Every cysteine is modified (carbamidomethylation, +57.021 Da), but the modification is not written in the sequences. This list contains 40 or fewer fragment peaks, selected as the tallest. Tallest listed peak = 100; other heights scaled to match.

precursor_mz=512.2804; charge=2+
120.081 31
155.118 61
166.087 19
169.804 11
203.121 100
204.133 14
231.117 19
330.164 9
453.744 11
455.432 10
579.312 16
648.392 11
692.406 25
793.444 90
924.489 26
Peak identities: 204.133 = y2 +GK | 579.312 = y5 +DFL | 692.406 = y6 +L | 793.444 = y7 +T | 924.489 = y8 +M | 231.117 = b2 +VM | 453.744 = y8-H2O 2+ | 203.121 = a2 | 330.164 = int(TLD) | 120.081 = immonium F
Best match: VMTLDFLGK
Estimated confidence: near certain
Modifications: none | Intensity explained: 75% | Backbone bonds with an ion: 5 of 8 | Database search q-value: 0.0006 | Species: Homo sapiens | Neutral mass: 1022.546 Da | Termini: one end was not made by the enzyme | Order not shown by the fragments: D5-L7, G8-K9

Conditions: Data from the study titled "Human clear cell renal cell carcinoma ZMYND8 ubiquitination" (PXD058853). The specimen is from Homo sapiens. Experimental condition: strain: HEK293T; material: cell lysate immunoprecipitate; genotype: overexpression of tagged ZMYND8, ubiquitin and SPOP. The protease here was trypsin. Recorded on LTQ Orbitrap Elite. These are deconvoluted peaks, so an ion of higher charge, the precursor included, can appear at its 1+ m/z.